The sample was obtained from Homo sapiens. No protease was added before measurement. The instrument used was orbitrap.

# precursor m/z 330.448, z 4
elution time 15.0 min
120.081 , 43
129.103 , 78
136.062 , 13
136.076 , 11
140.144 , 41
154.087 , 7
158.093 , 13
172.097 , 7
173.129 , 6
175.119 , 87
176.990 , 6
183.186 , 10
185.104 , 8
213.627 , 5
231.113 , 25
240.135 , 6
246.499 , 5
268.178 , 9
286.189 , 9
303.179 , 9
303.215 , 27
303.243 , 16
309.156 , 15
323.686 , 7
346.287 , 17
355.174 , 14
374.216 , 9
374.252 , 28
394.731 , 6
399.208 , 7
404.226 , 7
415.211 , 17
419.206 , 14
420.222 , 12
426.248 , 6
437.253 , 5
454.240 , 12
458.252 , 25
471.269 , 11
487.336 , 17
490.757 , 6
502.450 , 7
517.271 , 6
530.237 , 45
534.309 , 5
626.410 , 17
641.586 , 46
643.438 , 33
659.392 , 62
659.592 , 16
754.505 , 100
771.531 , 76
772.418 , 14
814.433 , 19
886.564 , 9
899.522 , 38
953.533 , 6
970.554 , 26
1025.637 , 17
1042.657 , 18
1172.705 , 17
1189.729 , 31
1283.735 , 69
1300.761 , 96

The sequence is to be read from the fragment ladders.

Precursor m/z = 330.448, charge = 4+, neutral mass = 1317.763 Da.

Take water plus a proton (19.018) as the start and read the y series from the C-terminus:
y1 175.119: +156.101 = R
y2 303.215: +128.096 = K
y3 374.252: +71.037 = A
y4 487.336: +113.084 = L/I
y5 643.438: +156.102 = R
y6 771.531: +128.093 = K
y7 886.564: +115.033 = D
y8 1042.657: +156.093 = R
y9 1189.729: +147.072 = F
Remainder from the last y ion to MH+: 129.04 = E

For the matched peptide, EFRDKRIAKR, the calculated mass is 1317.763 Da. The masses do not tell L from I, so that choice is not read from the ladders.

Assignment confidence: 0.99
Fragment matches: immonium F (120.081); y1-NH3 (158.093); y1 (175.119); y2-NH3 (286.189); y2 (303.215); y3 (374.252); b3-H2O (415.211); internal FRD (419.206); y4 (487.336); b4-H2O (530.237); y5-NH3 (626.410); y5 (643.438); y6-NH3 (754.505); y6 (771.531); b6-H2O (814.433); y7 (886.564); y8-NH3 (1025.637); y8 (1042.657); y9-NH3 (1172.705); y9 (1189.729)